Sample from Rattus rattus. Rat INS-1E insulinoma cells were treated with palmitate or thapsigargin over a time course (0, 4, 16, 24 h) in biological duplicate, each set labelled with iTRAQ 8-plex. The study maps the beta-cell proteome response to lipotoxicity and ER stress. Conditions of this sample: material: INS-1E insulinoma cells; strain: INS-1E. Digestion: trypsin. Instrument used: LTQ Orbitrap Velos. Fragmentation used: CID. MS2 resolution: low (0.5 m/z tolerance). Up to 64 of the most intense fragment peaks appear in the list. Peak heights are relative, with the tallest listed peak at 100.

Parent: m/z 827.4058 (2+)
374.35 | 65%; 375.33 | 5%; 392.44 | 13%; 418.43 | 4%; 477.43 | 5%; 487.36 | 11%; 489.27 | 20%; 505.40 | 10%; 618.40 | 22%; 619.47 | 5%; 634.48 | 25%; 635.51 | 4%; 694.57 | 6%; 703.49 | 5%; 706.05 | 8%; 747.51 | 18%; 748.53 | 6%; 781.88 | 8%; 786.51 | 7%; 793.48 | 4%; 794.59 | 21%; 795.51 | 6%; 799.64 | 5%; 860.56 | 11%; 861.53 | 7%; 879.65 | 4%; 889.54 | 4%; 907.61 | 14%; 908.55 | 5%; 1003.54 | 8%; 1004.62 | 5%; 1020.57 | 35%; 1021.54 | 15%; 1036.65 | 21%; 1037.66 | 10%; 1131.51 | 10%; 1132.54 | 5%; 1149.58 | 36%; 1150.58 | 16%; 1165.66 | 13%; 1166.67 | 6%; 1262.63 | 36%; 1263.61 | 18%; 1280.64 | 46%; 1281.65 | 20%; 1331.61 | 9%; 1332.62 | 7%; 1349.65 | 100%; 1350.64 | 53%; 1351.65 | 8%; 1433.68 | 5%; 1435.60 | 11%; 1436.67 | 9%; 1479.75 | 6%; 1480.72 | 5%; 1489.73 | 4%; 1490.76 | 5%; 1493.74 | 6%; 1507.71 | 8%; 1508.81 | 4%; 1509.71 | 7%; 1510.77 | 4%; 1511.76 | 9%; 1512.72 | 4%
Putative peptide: [iTRAQ8plex]-SIEC[Carbamidomethyl]LEEDAQR (confidence 99%)
Elemental formula: C60[13C]7H112N19[15N]O26S; Precursor mass error: -0.7 ppm; Matched intensity: 66%; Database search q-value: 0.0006; From protein: E1A-binding protein p400 (Ep400, A0A0G2JU09)
Ion assignments:
374.35 | 65% y3; 375.33 | 5% y3 M+1; 392.44 | 13% b1; 418.43 | 4% n/a; 477.43 | 5% a2; 487.36 | 11% b2-H2O; 489.27 | 20% y4; 505.40 | 10% b2; 618.40 | 22% y5; 619.47 | 5% y5 M+1; 634.48 | 25% b3; 635.51 | 4% b3 M+1; 694.57 | 6% n/a; 703.49 | 5% n/a; 706.05 | 8% n/a; 747.51 | 18% y6; 748.53 | 6% y6 M+1; 781.88 | 8% n/a; 786.51 | 7% n/a; 793.48 | 4% n/a; 794.59 | 21% b4; 795.51 | 6% b4 M+1; 799.64 | 5% n/a; 860.56 | 11% y7; 861.53 | 7% y7 M+1; 879.65 | 4% a5; 889.54 | 4% b5-H2O; 907.61 | 14% b5; 908.55 | 5% b5 M+1; 1003.54 | 8% y8-NH3; 1004.62 | 5% y8-NH3 M+1; 1020.57 | 35% y8; 1021.54 | 15% y8 M+1; 1036.65 | 21% b6; 1037.66 | 10% b6 M+1; 1131.51 | 10% y9-H2O; 1132.54 | 5% n/a; 1149.58 | 36% y9; 1150.58 | 16% y9 M+1; 1165.66 | 13% b7; 1166.67 | 6% b7 M+1; 1262.63 | 36% y10; 1263.61 | 18% y10 M+1; 1280.64 | 46% b8; 1281.65 | 20% b8 M+1; 1331.61 | 9% n/a; 1332.62 | 7% n/a; 1349.65 | 100% n/a; 1350.64 | 53% n/a; 1351.65 | 8% n/a; 1433.68 | 5% n/a; 1435.60 | 11% n/a; 1436.67 | 9% n/a; 1479.75 | 6% b10; 1480.72 | 5% b10 M+1; 1489.73 | 4% n/a; 1490.76 | 5% n/a; 1493.74 | 6% n/a; 1507.71 | 8% n/a; 1508.81 | 4% n/a; 1509.71 | 7% n/a; 1510.77 | 4% n/a; 1511.76 | 9% n/a; 1512.72 | 4% n/a